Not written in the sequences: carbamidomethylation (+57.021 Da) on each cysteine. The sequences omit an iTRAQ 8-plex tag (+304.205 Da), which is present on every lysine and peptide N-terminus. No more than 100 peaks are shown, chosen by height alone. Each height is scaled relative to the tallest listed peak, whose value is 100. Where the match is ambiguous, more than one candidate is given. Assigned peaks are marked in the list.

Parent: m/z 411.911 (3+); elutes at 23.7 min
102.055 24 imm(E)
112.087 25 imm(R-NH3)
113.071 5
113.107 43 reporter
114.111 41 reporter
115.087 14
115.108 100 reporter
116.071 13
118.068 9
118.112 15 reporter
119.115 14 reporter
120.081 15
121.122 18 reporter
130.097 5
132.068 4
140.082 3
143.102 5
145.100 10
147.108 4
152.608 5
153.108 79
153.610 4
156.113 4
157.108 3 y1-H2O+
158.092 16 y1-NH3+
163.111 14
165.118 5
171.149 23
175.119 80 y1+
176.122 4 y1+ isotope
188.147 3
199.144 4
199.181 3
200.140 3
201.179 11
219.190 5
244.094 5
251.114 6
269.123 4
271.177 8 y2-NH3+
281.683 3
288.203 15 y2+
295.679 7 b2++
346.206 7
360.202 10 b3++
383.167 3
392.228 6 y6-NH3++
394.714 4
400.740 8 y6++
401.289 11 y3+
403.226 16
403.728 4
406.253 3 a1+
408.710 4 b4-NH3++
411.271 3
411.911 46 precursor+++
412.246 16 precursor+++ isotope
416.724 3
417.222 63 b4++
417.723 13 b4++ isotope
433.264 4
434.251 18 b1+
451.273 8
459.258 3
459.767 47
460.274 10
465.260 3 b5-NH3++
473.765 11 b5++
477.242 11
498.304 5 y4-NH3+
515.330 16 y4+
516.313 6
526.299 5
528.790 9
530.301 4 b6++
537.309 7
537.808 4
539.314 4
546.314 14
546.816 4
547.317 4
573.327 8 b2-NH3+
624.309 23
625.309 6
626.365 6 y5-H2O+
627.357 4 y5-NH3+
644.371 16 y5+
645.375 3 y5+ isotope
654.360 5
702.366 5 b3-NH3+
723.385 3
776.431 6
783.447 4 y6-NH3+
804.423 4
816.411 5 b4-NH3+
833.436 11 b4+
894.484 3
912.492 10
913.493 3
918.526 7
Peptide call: ERENLLR [very high]
Mods: only the fixed ones; Chemical formula: C45[13C]7H92N17[15N]O16; Share of listed intensity explained: 58%; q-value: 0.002; Measured neutral mass: 1232.711 Da

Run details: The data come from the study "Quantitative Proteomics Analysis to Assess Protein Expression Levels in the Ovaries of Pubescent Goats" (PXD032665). The sample comes from Capra hircus. The sample: strain: Anhui white goat; material: ovary; itraq mix: prepubertal and pubertal ovaries. Digestion: trypsin. Spectra from Q Exactive HF.